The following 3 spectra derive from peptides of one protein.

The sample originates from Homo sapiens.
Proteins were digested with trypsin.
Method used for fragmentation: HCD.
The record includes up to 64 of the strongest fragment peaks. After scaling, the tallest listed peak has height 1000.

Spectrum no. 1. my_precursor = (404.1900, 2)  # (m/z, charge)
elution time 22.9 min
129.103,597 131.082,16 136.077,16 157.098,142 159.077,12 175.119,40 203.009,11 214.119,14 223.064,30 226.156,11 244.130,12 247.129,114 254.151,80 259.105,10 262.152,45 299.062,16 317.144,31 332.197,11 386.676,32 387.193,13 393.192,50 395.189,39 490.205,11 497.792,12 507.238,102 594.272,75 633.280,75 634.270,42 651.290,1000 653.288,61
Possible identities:
1) GVGSNMSR: 0.90
Annotation: 129.103: a2 | 157.098: b2 | 175.119: y1 | 214.119: b3 | 244.130: int. VGS | 259.105: int. GSN | 262.152: y2 | 317.144: y6-H2O^2 | 393.192: y3 | 395.189: prec-H2O^2 | 490.205: y4-NH3 | 507.238: y4 | 594.272: y5 | 633.280: y6-H2O | 634.270: y6-NH3 | 651.290: y6

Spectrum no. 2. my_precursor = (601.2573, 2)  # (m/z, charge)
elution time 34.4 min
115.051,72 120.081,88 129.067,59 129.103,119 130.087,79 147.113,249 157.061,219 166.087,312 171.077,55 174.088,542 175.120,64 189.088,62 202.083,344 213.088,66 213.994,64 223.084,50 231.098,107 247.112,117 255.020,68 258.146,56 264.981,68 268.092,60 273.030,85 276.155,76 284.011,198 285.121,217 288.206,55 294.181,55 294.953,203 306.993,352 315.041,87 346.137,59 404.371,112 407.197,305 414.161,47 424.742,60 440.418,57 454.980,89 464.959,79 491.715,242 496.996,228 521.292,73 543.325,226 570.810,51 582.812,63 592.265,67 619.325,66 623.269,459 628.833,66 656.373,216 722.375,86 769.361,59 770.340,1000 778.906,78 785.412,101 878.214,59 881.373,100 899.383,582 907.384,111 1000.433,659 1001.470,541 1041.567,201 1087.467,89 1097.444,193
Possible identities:
1) NSTEFSQ[Deamidated]MEK: 0.99
Annotation: 120.081: F immonium | 129.103: y1-H2O | 130.087: y1-NH3 | 147.113: y1 | 171.077: int. ST-H2O | 174.088: a2 | 189.088: int. ST | 202.083: b2 | 213.088: int. TE-H2O | 231.098: int. TE | 258.146: y2-H2O | 276.155: y2 | 285.121: b3-H2O | 407.197: y3 | 414.161: b4-H2O | 491.715: y8-H2O^2 | 623.269: y5 | 770.340: y6 | 881.373: y7-H2O | 899.383: y7 | 1000.433: y8 | 1087.467: y9

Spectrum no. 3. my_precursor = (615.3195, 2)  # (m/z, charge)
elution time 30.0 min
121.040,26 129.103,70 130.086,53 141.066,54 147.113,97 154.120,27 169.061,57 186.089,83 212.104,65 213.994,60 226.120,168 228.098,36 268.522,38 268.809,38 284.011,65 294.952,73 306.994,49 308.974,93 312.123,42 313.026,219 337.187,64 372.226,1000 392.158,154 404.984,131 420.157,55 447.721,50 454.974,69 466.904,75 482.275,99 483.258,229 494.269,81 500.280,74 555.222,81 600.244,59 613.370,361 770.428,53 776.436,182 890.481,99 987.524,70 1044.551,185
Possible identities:
1) ANGPNYIQPQK: 0.99
Annotation: 129.103: y1-H2O | 130.086: y1-NH3 | 147.113: y1 | 169.061: b2-NH3 | 186.089: b2 | 212.104: int. PN | 226.120: int. QP | 372.226: y3 | 482.275: y4-H2O | 483.258: y4-NH3 | 494.269: y8^2 | 500.280: y4 | 600.244: b6-NH3 | 613.370: y5 | 776.436: y6 | 890.481: y7 | 987.524: y8 | 1044.551: y9

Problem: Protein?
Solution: Nucleolar protein 8 (NOL8, Q76FK4).

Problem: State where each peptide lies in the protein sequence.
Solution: NSTEFSQMEK (396-405), ANGPNYIQPQK (636-646), GVGSNMSR (1132-1139).

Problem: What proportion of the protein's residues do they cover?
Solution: Together they cover 29 out of 1167 residues (2%).